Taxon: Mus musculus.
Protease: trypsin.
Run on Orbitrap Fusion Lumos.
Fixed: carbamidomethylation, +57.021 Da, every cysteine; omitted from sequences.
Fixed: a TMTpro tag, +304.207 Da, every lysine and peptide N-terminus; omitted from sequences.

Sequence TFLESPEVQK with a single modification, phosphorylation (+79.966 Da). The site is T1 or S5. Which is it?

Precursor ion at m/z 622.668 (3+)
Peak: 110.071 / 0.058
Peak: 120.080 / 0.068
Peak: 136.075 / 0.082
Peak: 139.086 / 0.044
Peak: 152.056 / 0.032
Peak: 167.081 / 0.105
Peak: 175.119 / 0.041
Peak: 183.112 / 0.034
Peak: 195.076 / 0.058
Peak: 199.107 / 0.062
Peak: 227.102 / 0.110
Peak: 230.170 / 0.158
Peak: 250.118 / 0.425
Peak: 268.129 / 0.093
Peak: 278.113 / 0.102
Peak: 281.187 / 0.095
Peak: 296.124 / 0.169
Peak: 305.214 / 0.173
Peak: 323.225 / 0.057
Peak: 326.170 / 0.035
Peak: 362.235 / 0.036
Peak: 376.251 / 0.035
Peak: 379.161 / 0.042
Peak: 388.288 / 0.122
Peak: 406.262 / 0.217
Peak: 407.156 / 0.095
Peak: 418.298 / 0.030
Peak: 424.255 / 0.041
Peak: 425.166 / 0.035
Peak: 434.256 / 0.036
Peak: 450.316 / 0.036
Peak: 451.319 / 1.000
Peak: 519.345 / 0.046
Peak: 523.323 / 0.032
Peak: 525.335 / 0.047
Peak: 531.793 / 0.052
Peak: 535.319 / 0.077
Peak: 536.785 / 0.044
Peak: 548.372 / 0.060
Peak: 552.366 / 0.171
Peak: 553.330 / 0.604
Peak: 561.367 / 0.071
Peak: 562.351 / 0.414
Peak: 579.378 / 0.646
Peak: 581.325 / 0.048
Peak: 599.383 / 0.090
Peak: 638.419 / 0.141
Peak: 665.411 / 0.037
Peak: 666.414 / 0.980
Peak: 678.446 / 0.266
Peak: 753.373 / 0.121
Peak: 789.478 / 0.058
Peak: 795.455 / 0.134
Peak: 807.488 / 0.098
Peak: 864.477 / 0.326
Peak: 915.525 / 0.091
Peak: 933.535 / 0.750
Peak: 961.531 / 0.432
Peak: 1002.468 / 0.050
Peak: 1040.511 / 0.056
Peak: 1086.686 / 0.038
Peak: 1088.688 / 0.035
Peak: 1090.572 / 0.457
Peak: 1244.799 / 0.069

The position is S5, as in TFLES[+79.9663]PEVQK. b_1 at 406.262, b_2 at 553.330 and b_3 at 666.414 can be explained by S5 but not by T1.

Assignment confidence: 0.99
Explained peaks: y_1 at 451.319; y_2 at 579.378; y_3 at 678.446; y_4 at 807.488; b_1 at 406.262; b_2 at 553.330; b_3 at 666.414; b_4 at 795.455; y_2-H2O at 561.367; y_2-NH3 at 562.351; y_4-H2O at 789.478; b_2-H2O at 535.319; b_5-H3PO4 at 864.477; b_6-H3PO4 at 961.531; b_7-H3PO4 at 1090.572; a_2 at 525.335; a_3 at 638.419; int(PE-CO) at 199.107; int(PE) at 227.102; int(PEV) at 326.170; imm(F) at 120.080; tag ion at 305.214